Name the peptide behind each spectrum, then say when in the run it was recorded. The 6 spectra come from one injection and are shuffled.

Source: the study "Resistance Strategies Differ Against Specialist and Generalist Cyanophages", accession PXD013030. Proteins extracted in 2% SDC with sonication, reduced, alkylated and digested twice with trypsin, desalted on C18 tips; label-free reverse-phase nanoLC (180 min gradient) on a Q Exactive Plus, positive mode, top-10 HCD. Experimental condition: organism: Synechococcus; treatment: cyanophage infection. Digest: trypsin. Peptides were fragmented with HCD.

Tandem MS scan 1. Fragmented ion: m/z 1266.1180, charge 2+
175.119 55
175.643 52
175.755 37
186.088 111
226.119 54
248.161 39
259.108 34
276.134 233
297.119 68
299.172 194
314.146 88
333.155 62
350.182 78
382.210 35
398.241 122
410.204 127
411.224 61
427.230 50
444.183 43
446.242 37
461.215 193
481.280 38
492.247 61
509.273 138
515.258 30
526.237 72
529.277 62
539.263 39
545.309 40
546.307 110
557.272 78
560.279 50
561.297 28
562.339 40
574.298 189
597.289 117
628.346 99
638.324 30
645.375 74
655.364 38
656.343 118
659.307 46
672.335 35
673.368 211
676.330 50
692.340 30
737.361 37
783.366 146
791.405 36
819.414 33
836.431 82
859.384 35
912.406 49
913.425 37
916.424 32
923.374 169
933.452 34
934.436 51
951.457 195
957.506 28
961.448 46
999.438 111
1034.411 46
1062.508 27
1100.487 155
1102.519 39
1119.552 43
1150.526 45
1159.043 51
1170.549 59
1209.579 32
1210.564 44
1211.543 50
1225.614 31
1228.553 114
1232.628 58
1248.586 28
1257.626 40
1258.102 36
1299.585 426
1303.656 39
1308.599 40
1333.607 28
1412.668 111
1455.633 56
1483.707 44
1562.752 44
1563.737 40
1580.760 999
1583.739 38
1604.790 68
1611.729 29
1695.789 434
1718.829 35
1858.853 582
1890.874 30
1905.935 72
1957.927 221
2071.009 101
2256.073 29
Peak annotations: 248.16 y2 +TK, 411.22 y3 +Y, 597.29 y5 +AD, 783.37 y6 +W, 912.41 y7 +E, 999.44 y8 +S, 1100.49 y9 +T, 1228.55 y10 +Q, 1299.59 y11 +A, 1412.67 y12 +I, 1483.71 y13 +A, 1580.76 y14 +P, 1695.79 y15 +D, 1858.85 y16 +Y, 1957.93 y17 +V, 2071.01 y18 +L, 2256.07 y20 +GQ, 276.13 b2 +FQ, 333.16 b3 +G, 461.22 b4 +Q, 574.30 b5 +L, 673.37 b6 +V, 836.43 b7 +Y, 951.46 b8 +D, 1119.55 b10 +PA, 1232.63 b11 +I, 1303.66 b12 +A, 1562.75 y14-H2O, 1563.74 y14-NH3, 259.11 b2-NH3, 444.18 b4-NH3, 557.27 b5-NH3, 656.34 b6-NH3, 933.45 b8-H2O, 934.44 b8-NH3, 1102.52 b10-NH3, 546.31 a5, 645.38 a6, 186.09 int QG, 299.17 int GQL, 314.15 int QGQ, 398.24 int GQLV, 427.23 int QGQL, 481.28 int PAIAQ
Best match: FQGQLVYDPAIAQTSEWADYTK (confident)
Retention time: 201.3 min

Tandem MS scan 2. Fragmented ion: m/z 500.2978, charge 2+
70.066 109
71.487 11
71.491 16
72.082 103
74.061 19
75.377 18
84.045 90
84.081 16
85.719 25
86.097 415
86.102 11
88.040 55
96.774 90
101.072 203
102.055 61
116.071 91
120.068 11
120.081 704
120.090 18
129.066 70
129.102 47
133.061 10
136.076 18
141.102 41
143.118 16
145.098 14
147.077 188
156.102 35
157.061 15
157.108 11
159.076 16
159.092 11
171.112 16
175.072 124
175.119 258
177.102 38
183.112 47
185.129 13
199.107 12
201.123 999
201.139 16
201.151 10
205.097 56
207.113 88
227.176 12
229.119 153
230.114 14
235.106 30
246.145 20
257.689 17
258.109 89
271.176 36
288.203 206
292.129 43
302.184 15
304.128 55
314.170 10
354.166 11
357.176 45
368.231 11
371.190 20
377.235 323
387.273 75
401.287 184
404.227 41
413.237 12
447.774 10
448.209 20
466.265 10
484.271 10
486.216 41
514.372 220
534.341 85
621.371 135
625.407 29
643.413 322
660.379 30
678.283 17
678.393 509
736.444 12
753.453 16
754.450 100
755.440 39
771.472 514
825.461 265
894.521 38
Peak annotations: 175.12 y1 +R, 288.20 y2 +I, 401.29 y3 +L, 514.37 y4 +L, 257.69 y4++, 643.41 y5 +E, 771.47 y6 +Q, 229.12 b2 +DL, 357.18 b3 +Q, 486.22 b4 +E, 157.11 y1-H2O, 271.18 y2-NH3, 625.41 y5-H2O, 754.45 y6-NH3, 377.24 y6-H2O++, 88.04 a1, 201.12 a2, 227.18 int LL, 230.11 int QE-CO, 258.11 int QE, 371.19 int LQE, 84.05 imm E-H2O, 86.10 imm L/I, 101.07 imm Q, 102.06 imm E
Best match: DLQELLIR (confident)
Retention time: 163.3 min

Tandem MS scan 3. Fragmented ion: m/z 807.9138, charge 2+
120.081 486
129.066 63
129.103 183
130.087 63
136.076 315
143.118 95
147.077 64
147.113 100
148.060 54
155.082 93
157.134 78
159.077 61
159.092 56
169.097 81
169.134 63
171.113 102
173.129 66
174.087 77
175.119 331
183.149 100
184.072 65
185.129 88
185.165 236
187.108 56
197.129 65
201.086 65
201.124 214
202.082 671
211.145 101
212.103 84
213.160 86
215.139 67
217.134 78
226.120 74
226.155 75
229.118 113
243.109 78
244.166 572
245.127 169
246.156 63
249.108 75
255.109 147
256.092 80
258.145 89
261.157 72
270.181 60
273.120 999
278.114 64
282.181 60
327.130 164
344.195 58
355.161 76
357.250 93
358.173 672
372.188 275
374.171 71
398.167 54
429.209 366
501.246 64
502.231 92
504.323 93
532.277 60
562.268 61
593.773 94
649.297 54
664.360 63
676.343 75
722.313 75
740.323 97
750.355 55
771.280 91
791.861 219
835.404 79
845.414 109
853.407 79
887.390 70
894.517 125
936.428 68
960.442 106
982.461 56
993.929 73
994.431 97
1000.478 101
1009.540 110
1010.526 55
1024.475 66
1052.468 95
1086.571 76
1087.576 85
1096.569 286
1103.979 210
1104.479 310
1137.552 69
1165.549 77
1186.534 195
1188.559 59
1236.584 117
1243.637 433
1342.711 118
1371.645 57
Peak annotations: 147.11 y1 +K, 244.17 y2 +P, 357.25 y3 +I, 504.32 y4 +F, 894.52 y8, 1009.54 y9 +D, 1096.57 y10 +S, 1243.64 y11 +F, 1342.71 y12 +V, 202.08 b2 +NS, 273.12 b3 +A, 372.19 b4 +V, 129.10 y1-H2O, 130.09 y1-NH3, 226.16 y2-H2O, 184.07 b2-H2O, 255.11 b3-H2O, 256.09 b3-NH3, 355.16 b4-NH3, 501.25 b5-H2O, 502.23 b5-NH3, 994.43 b10-H2O, 174.09 a2, 245.13 a3, 344.20 a4, 258.15 int SAV, 120.08 imm F
Best match: NSAVFSDGSFVFIPK (confident)
Retention time: 199.9 min

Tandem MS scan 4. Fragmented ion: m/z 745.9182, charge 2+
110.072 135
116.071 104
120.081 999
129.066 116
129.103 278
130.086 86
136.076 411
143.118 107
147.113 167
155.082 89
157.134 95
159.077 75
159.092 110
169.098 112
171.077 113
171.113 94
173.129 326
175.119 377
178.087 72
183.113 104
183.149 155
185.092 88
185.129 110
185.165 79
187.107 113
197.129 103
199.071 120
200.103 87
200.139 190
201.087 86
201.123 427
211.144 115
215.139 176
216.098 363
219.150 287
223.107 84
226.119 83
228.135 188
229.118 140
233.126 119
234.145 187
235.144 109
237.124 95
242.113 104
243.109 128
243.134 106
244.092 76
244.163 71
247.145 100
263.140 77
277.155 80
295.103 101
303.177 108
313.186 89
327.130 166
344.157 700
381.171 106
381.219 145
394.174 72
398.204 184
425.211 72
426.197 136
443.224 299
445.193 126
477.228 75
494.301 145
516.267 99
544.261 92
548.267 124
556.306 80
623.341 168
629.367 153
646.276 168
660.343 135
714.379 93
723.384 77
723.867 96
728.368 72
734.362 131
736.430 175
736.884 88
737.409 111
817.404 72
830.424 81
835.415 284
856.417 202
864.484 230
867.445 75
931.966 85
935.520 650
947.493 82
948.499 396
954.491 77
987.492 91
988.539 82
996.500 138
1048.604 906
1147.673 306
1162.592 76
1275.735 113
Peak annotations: 147.11 y1 +K, 234.15 y2 +S, 494.30 y4 +LF, 623.34 y5 +E, 736.43 y6 +I, 864.48 y7 +Q, 935.52 y8 +A, 1048.60 y9 +L, 1147.67 y10 +V, 1275.74 y11 +Q, 216.10 b2 +TN, 344.16 b3 +Q, 443.22 b4 +V, 556.31 b5 +L, 129.10 y1-H2O, 130.09 y1-NH3, 629.37 y11-H2O++, 199.07 b2-NH3, 327.13 b3-NH3, 425.21 b4-H2O, 426.20 b4-NH3, 737.41 parent-NH3++, 313.19 int LAQ, 120.08 imm F
Best match: TNQVLAQIELFSK (confident)
Retention time: 203.2 min

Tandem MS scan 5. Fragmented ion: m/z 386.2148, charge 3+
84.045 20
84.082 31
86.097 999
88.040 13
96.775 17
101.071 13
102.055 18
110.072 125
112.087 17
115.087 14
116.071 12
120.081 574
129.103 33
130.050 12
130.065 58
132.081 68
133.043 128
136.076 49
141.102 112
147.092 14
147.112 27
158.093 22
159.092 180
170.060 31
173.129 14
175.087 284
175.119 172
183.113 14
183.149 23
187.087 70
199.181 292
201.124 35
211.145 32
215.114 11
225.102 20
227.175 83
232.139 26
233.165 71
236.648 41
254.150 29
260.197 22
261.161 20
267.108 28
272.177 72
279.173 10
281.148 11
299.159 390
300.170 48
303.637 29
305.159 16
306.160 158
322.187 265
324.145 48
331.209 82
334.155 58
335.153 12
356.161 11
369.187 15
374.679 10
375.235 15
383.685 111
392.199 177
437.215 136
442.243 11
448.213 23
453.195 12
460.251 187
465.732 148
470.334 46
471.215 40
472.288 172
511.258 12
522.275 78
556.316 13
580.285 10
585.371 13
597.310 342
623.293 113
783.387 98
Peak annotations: 175.12 y1 +R, 232.14 y2 +G, 331.21 y3 +V, 460.25 y4 +E, 597.31 y5 +H, 299.16 y5++, 783.39 y6 +W, 392.20 y6++, 465.73 y7++ +F, 522.28 y8++ +L, 227.18 b2 +LL, 158.09 y1-NH3, 215.11 y2-NH3, 442.24 y4-H2O, 580.29 y5-NH3, 383.69 y6-NH3++, 199.18 a2, 233.17 int LF-CO, 261.16 int LF, 267.11 int HE, 306.16 int FW-CO, 324.15 int WH, 334.16 int FW, 471.22 int FWH, 84.05 imm E-H2O, 86.10 imm L/I, 102.06 imm E, 110.07 imm H, 112.09 imm R-NH3, 120.08 imm F, 159.09 imm W
Best match: LLFWHEVGR (confident)
Retention time: 161.9 min

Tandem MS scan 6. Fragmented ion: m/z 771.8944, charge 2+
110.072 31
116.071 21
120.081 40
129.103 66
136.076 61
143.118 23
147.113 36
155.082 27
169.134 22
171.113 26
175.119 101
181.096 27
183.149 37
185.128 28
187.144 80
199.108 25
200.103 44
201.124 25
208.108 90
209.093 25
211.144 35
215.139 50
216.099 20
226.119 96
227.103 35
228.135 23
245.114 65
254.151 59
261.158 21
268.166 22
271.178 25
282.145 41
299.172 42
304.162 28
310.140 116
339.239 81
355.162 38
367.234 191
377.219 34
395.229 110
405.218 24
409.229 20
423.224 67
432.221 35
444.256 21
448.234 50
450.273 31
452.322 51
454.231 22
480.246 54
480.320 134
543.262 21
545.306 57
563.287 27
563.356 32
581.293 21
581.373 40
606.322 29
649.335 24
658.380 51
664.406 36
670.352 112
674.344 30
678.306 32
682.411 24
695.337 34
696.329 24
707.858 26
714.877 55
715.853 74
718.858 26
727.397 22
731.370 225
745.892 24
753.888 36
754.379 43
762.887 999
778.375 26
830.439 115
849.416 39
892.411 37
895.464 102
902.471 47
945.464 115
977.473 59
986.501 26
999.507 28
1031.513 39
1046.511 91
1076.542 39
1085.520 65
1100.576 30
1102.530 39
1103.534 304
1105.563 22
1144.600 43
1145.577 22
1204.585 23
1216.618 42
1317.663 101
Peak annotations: 175.12 y1 +R, 304.16 y2 +E, 432.22 y3 +Q, 545.31 y4 +L, 674.34 y5 +E, 731.37 y6 +G, 830.44 y7 +V, 945.46 y8 +D, 1046.51 y9 +T, 1103.53 y10 +G, 1216.62 y11 +L, 1317.66 y12 +T, 707.86 y13++ +P, 226.12 b2 +QP, 1085.52 y10-H2O, 543.26 y10-H2O++, 208.11 b2-H2O, 209.09 b2-NH3, 310.14 b3-NH3, 423.22 b4-NH3, 480.25 b5-NH3, 581.29 b6-NH3, 695.34 b7-H2O, 299.17 a3, 762.89 parent-H2O++, 143.12 int LG-CO, 171.11 int LG, 181.10 int PT-H2O, 187.14 int TL-CO, 199.11 int PT, 215.14 int TL
Best match: QPTLGTDVGELQER (confident)
Retention time: 133.2 min